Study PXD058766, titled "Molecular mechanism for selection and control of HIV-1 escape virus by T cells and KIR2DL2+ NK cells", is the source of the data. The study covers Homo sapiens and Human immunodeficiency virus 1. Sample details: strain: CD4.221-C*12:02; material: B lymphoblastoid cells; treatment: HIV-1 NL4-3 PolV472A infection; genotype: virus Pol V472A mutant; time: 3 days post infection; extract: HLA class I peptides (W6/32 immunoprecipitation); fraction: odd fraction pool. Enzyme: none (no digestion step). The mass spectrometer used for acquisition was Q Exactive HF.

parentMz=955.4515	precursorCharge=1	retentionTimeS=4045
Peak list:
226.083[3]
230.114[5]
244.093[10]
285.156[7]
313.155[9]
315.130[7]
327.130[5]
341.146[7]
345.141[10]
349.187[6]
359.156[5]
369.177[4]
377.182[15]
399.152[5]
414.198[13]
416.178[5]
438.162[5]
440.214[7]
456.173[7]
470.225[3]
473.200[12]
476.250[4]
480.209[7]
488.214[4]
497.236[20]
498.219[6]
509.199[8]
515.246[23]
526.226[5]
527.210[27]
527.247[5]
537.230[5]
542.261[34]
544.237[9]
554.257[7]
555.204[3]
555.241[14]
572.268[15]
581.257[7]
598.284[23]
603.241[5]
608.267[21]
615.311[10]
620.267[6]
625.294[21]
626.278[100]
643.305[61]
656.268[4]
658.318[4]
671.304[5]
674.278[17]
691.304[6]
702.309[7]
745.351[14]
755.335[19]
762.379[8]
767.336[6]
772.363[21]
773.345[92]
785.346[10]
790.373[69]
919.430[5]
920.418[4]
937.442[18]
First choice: VANETGAFF (confidence 99%)
Modified residues: none | Elemental formula: C44H62N10O14 | Share of listed intensity explained: 70% | Protein: Transitional endoplasmic reticulum ATPase (VCP, P55072) | Species: Homo sapiens | Residues the ladder does not order: V1-A2
Fragment annotation:
- b7-NH3, 626.278
- b8-NH3, 773.345
- b8, 790.373
- b7, 643.305
- y5, 542.261
- b5, 515.246
- b7-H2O, 625.294
- b8-H2O, 772.363
- b5-H2O, 497.236
- precursor-H2O, 937.442
- int TGAF, 377.182
- b6, 572.268
- b6-NH3, 555.241
- b4, 414.198
- int NE, 244.093
- a7, 615.311
- int NET, 345.141
- y7, 785.346
- y2, 313.155
- a8, 762.379
- b6-H2O, 554.257
- b3, 285.156
- int ANE, 315.130
- b5-NH3, 498.219
- y7-H2O, 767.336
- y6, 671.304
- int ANET, 416.178
- int TGA, 230.114
- int ETGA, 359.156
- int NET-H2O, 327.130
- int NE-H2O, 226.083